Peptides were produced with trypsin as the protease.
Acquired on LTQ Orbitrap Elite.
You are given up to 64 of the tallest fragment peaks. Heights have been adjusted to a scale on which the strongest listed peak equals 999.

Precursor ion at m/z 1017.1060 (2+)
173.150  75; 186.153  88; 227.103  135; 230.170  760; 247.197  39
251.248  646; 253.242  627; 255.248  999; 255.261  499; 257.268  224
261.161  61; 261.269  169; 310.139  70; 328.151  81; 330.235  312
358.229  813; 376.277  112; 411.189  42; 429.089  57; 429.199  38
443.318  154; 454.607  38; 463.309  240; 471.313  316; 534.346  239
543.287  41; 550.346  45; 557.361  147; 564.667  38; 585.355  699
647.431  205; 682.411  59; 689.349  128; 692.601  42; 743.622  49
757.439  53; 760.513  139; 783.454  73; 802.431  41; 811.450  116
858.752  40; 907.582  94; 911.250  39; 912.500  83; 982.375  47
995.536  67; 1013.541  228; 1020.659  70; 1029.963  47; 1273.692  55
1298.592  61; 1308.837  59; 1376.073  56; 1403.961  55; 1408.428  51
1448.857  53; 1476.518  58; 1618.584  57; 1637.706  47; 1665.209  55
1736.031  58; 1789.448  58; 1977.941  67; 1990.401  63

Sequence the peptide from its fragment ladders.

Precursor at m/z 1017.1060 and 2+, hence neutral mass 2032.197 Da.

y ladder (C-terminus first), start = water + proton (19.018):
y1 376.277: +357.259 = K(+229.16)
y2 463.309: +87.032 = S
y3 534.346: +71.037 = A
y4 647.431: +113.085 = L/I
y5 760.513: +113.082 = L/I
y6 907.582: +147.069 = F
y7 1020.659: +113.077 = L/I
y? 1448.857: +428.198 = a gap (residues unknown)
The whole peptide (MH+) lies 584.35 above the last y ion, matching a gap (residues unknown)

b series | from N-terminus | start H+ (1.007):
b1 358.229: +357.222 = Q with the terminal +229.16
b2 471.313: +113.084 = L/I
b3 585.355: +114.042 = N
b4 682.411: +97.056 = P
b5 811.450: +129.039 = E
b6 912.500: +101.050 = T
b7 1013.541: +101.041 = T
b9 1273.692: +260.151 = a gap that could be F + L/I

The peptide matched here is [TMT6plex]-QLNPETTLFIIASK[TMT6plex]; its mass is calculated as 2032.197 Da. The mass differences alone cannot distinguish L from I.

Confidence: almost certain
Annotation: {"358.229": "b1", "230.170": "intact tag", "585.355": "b3", "471.313": "b2", "330.235": "a1", "463.309": "y2", "534.346": "y3", "1013.541": "b7", "647.431": "y4", "443.318": "a2", "557.361": "a3", "760.513": "y5", "227.103": "internal PE", "689.349": "internal PETTLF", "811.450": "b5", "376.277": "y1", "907.582": "y6", "912.500": "b6", "328.151": "internal PET", "783.454": "a5", "310.139": "internal PET-H2O", "1020.659": "y7", "995.536": "b7-H2O", "261.161": "internal LF", "682.411": "b4", "1273.692": "b9", "1448.857": "y11", "429.199": "internal PETT"}